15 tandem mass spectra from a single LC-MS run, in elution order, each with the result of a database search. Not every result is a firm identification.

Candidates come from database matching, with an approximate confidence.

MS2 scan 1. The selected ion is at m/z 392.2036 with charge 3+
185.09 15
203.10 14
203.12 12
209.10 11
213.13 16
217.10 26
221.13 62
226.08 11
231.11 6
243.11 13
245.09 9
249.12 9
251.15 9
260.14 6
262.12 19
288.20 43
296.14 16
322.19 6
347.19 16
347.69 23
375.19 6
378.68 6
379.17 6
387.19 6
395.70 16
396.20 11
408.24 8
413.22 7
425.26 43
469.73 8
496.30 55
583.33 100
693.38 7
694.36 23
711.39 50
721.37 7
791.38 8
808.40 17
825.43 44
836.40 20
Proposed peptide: TTFNQSAHIR 0.99
Peak annotations:
185.09	b2-H2O
203.10	b2
209.10	int. AH
213.13	y3^2+
221.13	int. TF-CO
231.11	int. TF-H2O
243.11	int. NQ
249.12	int. TF
251.15	int. HI
262.12	int. FN
288.20	y2
296.14	int. SAH
322.19	int. AHI
347.19	y6-H2O^2+
347.69	y6-NH3^2+
408.24	y3-NH3
413.22	y7^2+
425.26	y3
496.30	y4
583.33	y5
693.38	y6-H2O
694.36	y6-NH3
711.39	y6
808.40	y7-NH3
825.43	y7

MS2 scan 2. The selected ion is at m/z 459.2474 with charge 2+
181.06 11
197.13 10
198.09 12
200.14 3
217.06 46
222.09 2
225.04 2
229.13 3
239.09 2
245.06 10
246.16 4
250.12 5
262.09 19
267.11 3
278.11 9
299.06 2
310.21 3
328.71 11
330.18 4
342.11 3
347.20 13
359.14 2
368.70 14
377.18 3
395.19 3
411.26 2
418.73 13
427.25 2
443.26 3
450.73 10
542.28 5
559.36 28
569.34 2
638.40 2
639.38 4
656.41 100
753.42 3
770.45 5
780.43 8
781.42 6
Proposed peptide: M[Oxidation]NPVLTAR 0.99
Peak annotations:
197.13	int. PV
198.09	b2-CH4SO
229.13	y2-NH3
245.06	b2-NH3
246.16	y2
262.09	b2
310.21	int. PVL
328.71	y6^2+
330.18	y3-NH3
342.11	b3-NH3
347.20	y3
359.14	b3
411.26	int. PVLT
427.25	prec-CH4SO^2+
443.26	y4-NH3
450.73	prec-NH3^2+
559.36	y5
638.40	y6-H2O
639.38	y6-NH3
656.41	y6
753.42	y7-NH3
770.45	y7

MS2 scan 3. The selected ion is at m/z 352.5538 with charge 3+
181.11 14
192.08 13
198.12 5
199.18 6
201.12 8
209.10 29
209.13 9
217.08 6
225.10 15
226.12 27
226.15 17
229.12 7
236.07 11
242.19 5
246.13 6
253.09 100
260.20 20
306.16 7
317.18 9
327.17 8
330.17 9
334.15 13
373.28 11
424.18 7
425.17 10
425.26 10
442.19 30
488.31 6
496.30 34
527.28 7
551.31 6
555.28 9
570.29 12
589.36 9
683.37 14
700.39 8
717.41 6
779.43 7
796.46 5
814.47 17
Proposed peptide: IKPQTDLLK 0.99
Peak annotations:
242.19	b2
260.20	y2
373.28	y3
488.31	y4
589.36	y5
683.37	b6
700.39	y6-NH3
717.41	y6
779.43	b7-NH3
796.46	b7
814.47	y7

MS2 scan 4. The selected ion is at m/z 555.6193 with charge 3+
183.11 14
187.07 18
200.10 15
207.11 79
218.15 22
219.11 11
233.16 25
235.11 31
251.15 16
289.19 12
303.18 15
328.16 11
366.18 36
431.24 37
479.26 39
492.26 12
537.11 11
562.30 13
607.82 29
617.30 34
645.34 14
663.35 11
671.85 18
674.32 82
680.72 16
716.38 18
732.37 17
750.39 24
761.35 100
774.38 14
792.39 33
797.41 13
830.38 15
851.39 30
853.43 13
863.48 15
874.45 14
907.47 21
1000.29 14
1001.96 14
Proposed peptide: AYAQQIKDNAAAMAAK 0.90
Peak annotations:
207.11	a2
218.15	y2
235.11	b2
289.19	y3
328.16	int. AQQ
562.30	y6
607.82	y12-NH3^2+
671.85	y13-NH3^2+
797.41	y15^2+
Apparently also in the isolation window: LDHLPSELSGGEQQR [z=3] - y2 303.18, b3 366.18, y3 431.24, b4 479.26, y5 617.30, b6 663.35, y6 674.32, y7 761.35, b7 792.39

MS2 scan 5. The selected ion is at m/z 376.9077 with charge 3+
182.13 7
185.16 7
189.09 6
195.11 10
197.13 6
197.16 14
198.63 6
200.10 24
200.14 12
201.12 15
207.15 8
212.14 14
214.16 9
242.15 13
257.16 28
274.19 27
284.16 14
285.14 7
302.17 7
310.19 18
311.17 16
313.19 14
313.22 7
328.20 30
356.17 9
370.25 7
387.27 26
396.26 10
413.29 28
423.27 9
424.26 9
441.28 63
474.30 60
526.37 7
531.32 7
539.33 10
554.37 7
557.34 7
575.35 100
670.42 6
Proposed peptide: KAQIITSLVR 0.99
Peak annotations:
182.13	b2-H2O
189.09	int. TS
200.10	int. AQ
200.14	b2
201.12	int. SL
212.14	b4-H2O^2+
214.16	int. QI-CO
242.15	int. QI
257.16	y2-NH3
274.19	y2
284.16	int. ITS-H2O
302.17	int. ITS
310.19	b3-H2O
311.17	b3-NH3
313.19	int. AQI
328.20	b3
370.25	y3-NH3
387.27	y3
413.29	a4
423.27	b4-H2O
424.26	b4-NH3
441.28	b4
474.30	y4
526.37	a5
554.37	b5
557.34	y5-H2O
575.35	y5
670.42	y6-H2O

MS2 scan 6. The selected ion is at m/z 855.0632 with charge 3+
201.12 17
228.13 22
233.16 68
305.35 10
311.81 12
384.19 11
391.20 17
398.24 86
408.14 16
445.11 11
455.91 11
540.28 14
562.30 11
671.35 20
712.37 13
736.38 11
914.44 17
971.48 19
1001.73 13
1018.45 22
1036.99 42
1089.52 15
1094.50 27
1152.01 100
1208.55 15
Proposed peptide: FIDDMNVEEERYSQLQYVER 0.90
Peak annotations:
233.16	a2
391.20	int. QYV
671.35	y10^2+
914.44	y14^2+
971.48	y15^2+
1036.99	y16^2+
1094.50	y17^2+
1152.01	y18^2+
1208.55	y19^2+

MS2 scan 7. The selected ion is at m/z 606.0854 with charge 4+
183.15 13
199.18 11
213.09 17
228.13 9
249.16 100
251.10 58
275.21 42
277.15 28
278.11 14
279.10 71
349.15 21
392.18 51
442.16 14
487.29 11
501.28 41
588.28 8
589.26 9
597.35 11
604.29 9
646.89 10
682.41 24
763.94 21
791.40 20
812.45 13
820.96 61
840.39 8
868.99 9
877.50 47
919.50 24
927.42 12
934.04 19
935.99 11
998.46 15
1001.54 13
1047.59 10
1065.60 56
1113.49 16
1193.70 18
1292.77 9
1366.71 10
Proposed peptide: LYDYLINYAVKPERPVPDKK 0.99
Peak annotations:
213.09	int. PD
228.13	int. IN
249.16	a2
251.10	int. YD-CO
275.21	y2
277.15	b2
278.11	int. NY
279.10	int. YD
349.15	int. NYA
392.18	b3
442.16	int. YDY
487.29	y4
597.35	y10^2+
646.89	y11^2+
682.41	y12^2+
763.94	y13^2+
812.45	y14-NH3^2+
820.96	y14^2+
868.99	y15-NH3^2+
877.50	y15^2+
934.04	y16^2+
1047.59	y9-H2O
1065.60	y9
1193.70	y10
1292.77	y11

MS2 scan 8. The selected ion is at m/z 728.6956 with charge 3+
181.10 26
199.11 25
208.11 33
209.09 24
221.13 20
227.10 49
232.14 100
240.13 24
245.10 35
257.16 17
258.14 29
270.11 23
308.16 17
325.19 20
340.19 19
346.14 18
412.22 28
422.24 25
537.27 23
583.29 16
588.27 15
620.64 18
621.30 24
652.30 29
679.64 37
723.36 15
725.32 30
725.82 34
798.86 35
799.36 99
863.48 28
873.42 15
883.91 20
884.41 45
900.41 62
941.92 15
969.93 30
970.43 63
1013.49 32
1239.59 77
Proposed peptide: QPVPM[Oxidation]TFKPEITFDDFQK 0.90
Peak annotations:
208.11	b2-H2O
209.09	b2-NH3
257.16	y2-H2O
258.14	y2-NH3
308.16	b3-NH3
325.19	b3
340.19	int. PEI
346.14	int. PM[Oxidation]T
422.24	b4
537.27	y4
620.64	y15^3+
621.30	int. PM[Oxidation]TFK
652.30	y5
799.36	y6
900.41	y7
1013.49	y8
1239.59	y10

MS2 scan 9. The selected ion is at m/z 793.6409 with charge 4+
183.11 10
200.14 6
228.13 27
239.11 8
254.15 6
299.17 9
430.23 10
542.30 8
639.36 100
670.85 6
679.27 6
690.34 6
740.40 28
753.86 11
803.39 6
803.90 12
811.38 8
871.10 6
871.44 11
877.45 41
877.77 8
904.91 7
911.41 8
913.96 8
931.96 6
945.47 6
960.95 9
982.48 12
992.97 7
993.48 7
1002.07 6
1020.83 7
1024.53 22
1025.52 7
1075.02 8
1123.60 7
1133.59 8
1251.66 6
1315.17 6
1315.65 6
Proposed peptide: INAEDPEHMFRPSPGEIQVFHTPGGPGVR 0.90
Peak annotations:
200.14	a2
228.13	b2
239.11	int. HT
254.15	int. PGV
299.17	b3
430.23	y9-H2O^2+
542.30	y6
639.36	y7
740.40	y8
811.38	b14^2+
877.45	y9
960.95	b17^2+
1024.53	y10
1123.60	y11
1133.59	y21^2+
1251.66	y12
1315.17	y24^2+

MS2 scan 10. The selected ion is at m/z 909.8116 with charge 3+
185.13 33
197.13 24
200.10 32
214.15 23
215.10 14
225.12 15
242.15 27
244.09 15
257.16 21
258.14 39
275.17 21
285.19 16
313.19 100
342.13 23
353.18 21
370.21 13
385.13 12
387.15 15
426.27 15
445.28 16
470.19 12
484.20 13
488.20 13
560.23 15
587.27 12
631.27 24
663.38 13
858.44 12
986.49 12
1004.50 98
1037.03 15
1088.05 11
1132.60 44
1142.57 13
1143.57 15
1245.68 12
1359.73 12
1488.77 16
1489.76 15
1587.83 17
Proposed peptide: LAQLQTGDVDVVENIKPEDFAAVQK 0.99
Peak annotations:
185.13	b2
200.10	int. AQ
214.15	int. QL-CO
215.10	int. DV
242.15	int. QL
244.09	int. EN
257.16	y2-H2O
258.14	y2-NH3
275.17	y2
285.19	a3
313.19	b3
342.13	int. PED
370.21	int. QLQ
387.15	int. GDVD
426.27	b4
445.28	y4
560.23	int. PEDFA
631.27	int. PEDFAA
663.38	y6
986.49	y9-H2O
1004.50	y9
1037.03	y19^2+
1132.60	y10
1142.57	y21-H2O^2+
1245.68	y11
1359.73	y12
1488.77	y13
1587.83	y14

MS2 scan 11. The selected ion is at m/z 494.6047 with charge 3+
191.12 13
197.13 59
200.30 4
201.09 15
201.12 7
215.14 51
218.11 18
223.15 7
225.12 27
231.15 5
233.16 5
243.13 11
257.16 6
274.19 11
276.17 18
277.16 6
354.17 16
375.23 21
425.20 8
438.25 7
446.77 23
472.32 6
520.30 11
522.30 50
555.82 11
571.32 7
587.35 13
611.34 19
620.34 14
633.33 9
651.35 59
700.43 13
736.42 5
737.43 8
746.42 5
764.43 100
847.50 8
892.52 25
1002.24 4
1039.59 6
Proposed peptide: ELEAFKLEFTVR 0.99
Peak annotations:
201.09	int. EA
201.12	int. TV
215.14	a2
225.12	b2-H2O
243.13	b2
257.16	y2-NH3
274.19	y2
276.17	int. FK
354.17	b3-H2O
375.23	y3
425.20	b4-H2O
438.25	y7-NH3^2+
446.77	y7^2+
520.30	y8^2+
522.30	y4
555.82	y9^2+
611.34	y10-H2O^2+
620.34	y10^2+
633.33	y5-H2O
651.35	y5
746.42	y6-H2O
764.43	y6
892.52	y7
1039.59	y8
Apparently also in the isolation window: AAFLDAIIR [z=2] - y4 472.32, y5 587.35, y6 700.43, y7 847.50

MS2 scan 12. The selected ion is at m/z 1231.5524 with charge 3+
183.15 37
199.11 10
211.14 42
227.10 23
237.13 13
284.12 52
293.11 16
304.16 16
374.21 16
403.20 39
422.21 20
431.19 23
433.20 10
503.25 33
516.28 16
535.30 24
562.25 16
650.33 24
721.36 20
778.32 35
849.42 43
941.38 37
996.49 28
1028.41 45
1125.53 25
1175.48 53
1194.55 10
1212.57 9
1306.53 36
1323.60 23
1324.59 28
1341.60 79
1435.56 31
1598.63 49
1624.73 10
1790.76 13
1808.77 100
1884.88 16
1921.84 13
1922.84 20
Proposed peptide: HVNAIDAQFESEPEGFLPIYEMFSYSEEEER 0.99
Peak annotations:
183.15	int. LP-CO
199.11	int. EP-CO
211.14	int. LP
227.10	int. EP
237.13	b2
284.12	int. PEG
293.11	int. YE
304.16	y2
374.21	int. PIY
422.21	b4
431.19	int. PEGF
433.20	y3
503.25	int. PIYE
535.30	b5
562.25	y4
650.33	b6
721.36	b7
778.32	y6
849.42	b8
941.38	y7
996.49	b9
1028.41	y8
1125.53	b10
1175.48	y9
1194.55	b11-H2O
1212.57	b11
1306.53	y10
1323.60	b12-H2O
1324.59	b12-H2O M+1
1341.60	b12
1435.56	y11
1598.63	y12
1624.73	b15
1790.76	y14-H2O
1808.77	y14
1884.88	b17
1921.84	y15
1922.84	y15 M+1

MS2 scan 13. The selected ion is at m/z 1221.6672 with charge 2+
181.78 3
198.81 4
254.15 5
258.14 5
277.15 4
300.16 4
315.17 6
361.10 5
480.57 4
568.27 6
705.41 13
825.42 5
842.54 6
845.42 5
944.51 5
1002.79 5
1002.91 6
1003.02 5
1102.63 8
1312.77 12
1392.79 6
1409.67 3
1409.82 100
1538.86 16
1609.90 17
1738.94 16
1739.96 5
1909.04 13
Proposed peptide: YLSGLGIEAEPPLMETGVIALLR 0.90
Peak annotations:
258.14	int. LSG
277.15	b2
300.16	int. GIE
315.17	int. SGLG
705.41	y13^2+
842.54	y8
1102.63	y10
1312.77	y12
1392.79	y13-NH3
1409.82	y13
1538.86	y14
1609.90	y15
1738.94	y16
1909.04	y18

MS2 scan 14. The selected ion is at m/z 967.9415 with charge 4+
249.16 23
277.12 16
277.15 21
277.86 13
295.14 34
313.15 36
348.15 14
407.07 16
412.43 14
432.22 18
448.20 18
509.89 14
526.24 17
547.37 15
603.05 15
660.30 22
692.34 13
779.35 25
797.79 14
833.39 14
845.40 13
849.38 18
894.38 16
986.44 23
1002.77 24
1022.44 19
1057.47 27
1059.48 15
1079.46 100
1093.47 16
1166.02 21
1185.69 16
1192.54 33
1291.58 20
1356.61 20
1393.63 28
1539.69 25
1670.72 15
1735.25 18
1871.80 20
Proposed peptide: YFHSMLDQGIYLAPSQFEAMFTSFAHTDEDLEK 0.90
Peak annotations:
295.14	int. PSQ-H2O
313.15	int. PSQ
348.15	int. FEA
448.20	b3
779.35	b6
849.38	y7
894.38	b7
986.44	y8
1022.44	b8
1057.47	y9
1079.46	b9
1192.54	b10
1291.58	y11
1539.69	y13
1670.72	y14

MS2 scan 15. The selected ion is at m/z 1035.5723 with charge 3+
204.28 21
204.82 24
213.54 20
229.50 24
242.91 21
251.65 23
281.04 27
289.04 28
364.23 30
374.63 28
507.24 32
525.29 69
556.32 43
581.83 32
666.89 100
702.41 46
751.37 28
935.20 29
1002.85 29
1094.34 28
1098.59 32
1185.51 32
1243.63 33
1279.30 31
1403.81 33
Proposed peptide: HLIMPATTIALLGAIEALLSAVVADGM[Oxidation]IGAR 0.60
Peak annotations:
364.23	b3
525.29	b10^2+
556.32	y6-CH4SO
581.83	b11^2+
666.89	b13^2+
702.41	b14^2+
1098.59	y12-CH4SO
1403.81	b14

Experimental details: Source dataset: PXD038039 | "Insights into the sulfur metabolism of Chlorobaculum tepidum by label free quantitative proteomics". Organism of origin: Chlorobaculum tepidum TLS. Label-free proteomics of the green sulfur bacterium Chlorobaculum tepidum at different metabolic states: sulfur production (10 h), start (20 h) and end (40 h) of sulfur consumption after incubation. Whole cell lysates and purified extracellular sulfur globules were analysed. The sample: material: whole cell lysate; time: 20 hours post incubation. Protein cleavage by trypsin. Tandem mass spectra were obtained by HCD.